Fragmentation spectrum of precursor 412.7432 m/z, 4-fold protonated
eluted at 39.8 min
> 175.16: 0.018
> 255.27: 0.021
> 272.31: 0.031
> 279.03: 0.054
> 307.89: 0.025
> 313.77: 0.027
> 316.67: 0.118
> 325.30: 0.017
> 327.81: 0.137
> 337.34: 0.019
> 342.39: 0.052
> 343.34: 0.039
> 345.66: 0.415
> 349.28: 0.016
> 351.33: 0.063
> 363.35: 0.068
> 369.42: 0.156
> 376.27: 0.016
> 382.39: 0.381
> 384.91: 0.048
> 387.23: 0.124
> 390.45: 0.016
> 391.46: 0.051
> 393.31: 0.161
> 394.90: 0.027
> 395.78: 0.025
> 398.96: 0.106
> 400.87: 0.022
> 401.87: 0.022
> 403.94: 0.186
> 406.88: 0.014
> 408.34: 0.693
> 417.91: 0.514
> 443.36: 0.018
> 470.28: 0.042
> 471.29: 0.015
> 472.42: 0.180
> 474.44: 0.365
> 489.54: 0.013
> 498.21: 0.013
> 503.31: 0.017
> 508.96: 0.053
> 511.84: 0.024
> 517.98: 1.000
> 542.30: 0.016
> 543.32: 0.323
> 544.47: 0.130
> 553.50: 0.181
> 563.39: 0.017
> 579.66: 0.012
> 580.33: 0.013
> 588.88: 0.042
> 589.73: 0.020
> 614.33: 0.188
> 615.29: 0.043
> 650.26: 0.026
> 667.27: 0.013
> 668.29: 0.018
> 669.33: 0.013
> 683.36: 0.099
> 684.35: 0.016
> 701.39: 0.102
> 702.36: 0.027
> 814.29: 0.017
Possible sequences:
  [+229.1629]-LEAASLAHRPTPR, very strong
Modifications: a TMT 6/10/11-plex tag on the N-terminus
Monoisotopic mass: 1646.9419 Da
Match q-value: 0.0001
Order not fixed by the main ion series: L1-E2, P10-R13
Peak identities:
> 175.16: 0.018 = ?
> 255.27: 0.021 = ?
> 272.31: 0.031 = ?
> 279.03: 0.054 = ?
> 307.89: 0.025 = ?
> 313.77: 0.027 = y5++
> 316.67: 0.118 = y8+++
> 325.30: 0.017 = ?
> 327.81: 0.137 = ?
> 337.34: 0.019 = ?
> 342.39: 0.052 = ?
> 343.34: 0.039 = ?
> 345.66: 0.415 = y9+++
> 349.28: 0.016 = ?
> 351.33: 0.063 = ?
> 363.35: 0.068 = ?
> 369.42: 0.156 = y10+++
> 376.27: 0.016 = ?
> 382.39: 0.381 = y6++
> 384.91: 0.048 = ?
> 387.23: 0.124 = ?
> 390.45: 0.016 = ?
> 391.46: 0.051 = ?
> 393.31: 0.161 = ?
> 394.90: 0.027 = ?
> 395.78: 0.025 = ?
> 398.96: 0.106 = b6-H2O++
> 400.87: 0.022 = ?
> 401.87: 0.022 = ?
> 403.94: 0.186 = ?
> 406.88: 0.014 = ?
> 408.34: 0.693 = ?
> 417.91: 0.514 = y7++
> 443.36: 0.018 = ?
> 470.28: 0.042 = y4
> 471.29: 0.015 = y4 isotope
> 472.42: 0.180 = b2
> 474.44: 0.365 = y8++
> 489.54: 0.013 = ?
> 498.21: 0.013 = ?
> 503.31: 0.017 = ?
> 508.96: 0.053 = ?
> 511.84: 0.024 = b8++
> 517.98: 1.000 = y9++
> 542.30: 0.016 = ?
> 543.32: 0.323 = b3
> 544.47: 0.130 = b3 isotope
> 553.50: 0.181 = y10++
> 563.39: 0.017 = ?
> 579.66: 0.012 = ?
> 580.33: 0.013 = ?
> 588.88: 0.042 = y11++
> 589.73: 0.020 = ?
> 614.33: 0.188 = b4
> 615.29: 0.043 = b4 isotope
> 650.26: 0.026 = ?
> 667.27: 0.013 = ?
> 668.29: 0.018 = ?
> 669.33: 0.013 = ?
> 683.36: 0.099 = b5-H2O
> 684.35: 0.016 = b5-H2O isotope
> 701.39: 0.102 = b5
> 702.36: 0.027 = b5 isotope
> 814.29: 0.017 = ?

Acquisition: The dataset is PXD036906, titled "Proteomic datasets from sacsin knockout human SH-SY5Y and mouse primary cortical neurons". The sample analysed here came from Mus musculus. Peptides were generated by digestion with trypsin. Fragmentation | CID. Fragment m/z values are accurate only to about 0.5.